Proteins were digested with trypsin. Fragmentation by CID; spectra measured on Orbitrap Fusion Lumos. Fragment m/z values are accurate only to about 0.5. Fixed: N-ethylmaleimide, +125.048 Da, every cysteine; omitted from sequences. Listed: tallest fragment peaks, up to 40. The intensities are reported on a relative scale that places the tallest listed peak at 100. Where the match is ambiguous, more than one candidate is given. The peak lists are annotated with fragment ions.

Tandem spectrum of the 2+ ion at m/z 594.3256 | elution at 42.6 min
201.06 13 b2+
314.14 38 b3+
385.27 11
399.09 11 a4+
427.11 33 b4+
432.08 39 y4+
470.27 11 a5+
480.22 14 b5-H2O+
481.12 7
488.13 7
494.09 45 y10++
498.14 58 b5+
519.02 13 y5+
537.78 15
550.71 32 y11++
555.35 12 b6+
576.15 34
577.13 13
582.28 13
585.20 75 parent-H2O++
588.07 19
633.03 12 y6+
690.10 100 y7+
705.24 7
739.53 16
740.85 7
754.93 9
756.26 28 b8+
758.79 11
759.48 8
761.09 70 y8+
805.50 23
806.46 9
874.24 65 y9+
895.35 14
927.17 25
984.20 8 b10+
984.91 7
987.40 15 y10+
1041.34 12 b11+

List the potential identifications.
SLIIAGNSPMGK
How sure: near certain, 99%

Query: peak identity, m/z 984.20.
m/z 984.20: b10+, the first 10 residues (SLIIAGNSPM), charge 1+.